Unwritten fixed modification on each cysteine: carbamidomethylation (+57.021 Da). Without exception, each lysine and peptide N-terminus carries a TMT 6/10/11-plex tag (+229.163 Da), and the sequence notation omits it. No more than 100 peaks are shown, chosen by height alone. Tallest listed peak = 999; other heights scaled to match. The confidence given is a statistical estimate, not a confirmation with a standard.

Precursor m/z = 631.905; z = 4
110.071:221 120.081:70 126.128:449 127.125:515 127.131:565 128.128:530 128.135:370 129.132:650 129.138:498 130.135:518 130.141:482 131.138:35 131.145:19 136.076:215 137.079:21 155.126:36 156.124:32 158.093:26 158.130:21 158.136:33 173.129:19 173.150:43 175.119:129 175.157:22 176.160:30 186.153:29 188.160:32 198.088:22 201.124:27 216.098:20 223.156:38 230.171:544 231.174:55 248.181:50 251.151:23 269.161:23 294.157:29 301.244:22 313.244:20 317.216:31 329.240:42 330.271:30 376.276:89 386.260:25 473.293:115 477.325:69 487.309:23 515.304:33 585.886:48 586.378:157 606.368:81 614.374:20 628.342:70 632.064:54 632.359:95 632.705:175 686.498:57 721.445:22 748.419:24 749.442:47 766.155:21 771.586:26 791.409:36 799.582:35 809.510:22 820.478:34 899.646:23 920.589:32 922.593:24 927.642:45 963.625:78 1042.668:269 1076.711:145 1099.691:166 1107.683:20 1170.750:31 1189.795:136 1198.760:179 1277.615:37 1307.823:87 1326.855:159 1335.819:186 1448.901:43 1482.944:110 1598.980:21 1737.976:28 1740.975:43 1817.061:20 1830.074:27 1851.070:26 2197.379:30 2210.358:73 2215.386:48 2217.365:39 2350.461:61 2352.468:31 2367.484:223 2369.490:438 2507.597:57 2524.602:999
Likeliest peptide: VKLQDGVHIIKETK
Estimated probability: 0.99
Chemical formula: C104[13C]16H206N24[15N]4O29; Calculated mass: 2523.5924 Da; Bonds covered: 13 of 13; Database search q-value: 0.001; Taxon: Homo sapiens; Precursor neutral mass: 2523.591 Da; Order not shown by the fragments: none
Peak labels: 110.071: imm(H), 126.128: reporter, 127.125: reporter, 127.131: reporter, 128.128: reporter, 128.135: reporter, 129.132: reporter, 129.138: reporter, 130.135: reporter, 130.141: reporter, 131.138: reporter, 131.145: reporter, 230.171: whole tag, 231.174: whole tag M+1, 294.157: int GVH, 301.244: a1, 329.240: b1, 376.276: y1, 477.325: y2, 606.368: y3, 686.498: b2, 771.586: a3, 799.582: b3, 899.646: a4, 927.642: b4, 963.625: y4, 1042.668: b5, 1076.711: y5, 1099.691: b6, 1189.795: y6, 1198.760: b7, 1307.823: a8, 1326.855: y7, 1335.819: b8, 1448.901: b9, 1482.944: y9, 2524.602: parent

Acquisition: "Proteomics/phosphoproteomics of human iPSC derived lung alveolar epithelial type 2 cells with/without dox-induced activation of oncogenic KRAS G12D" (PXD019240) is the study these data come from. The biological material was derived from Homo sapiens. Sample conditions: strain: iPSC line with NKX2-1 GFP and SFTPC tdTomato reporters; material: iPSC-derived alveolar epithelial type 2 cells; genotype: doxycycline-inducible KRAS G12D in AAVS1; extract: whole proteome; tmt mix: doxycycline vs vehicle. Digest: trypsin. Measured on Q Exactive HF-X. Fragment m/z values are singly charged equivalents where a charge could be assigned, and as recorded otherwise.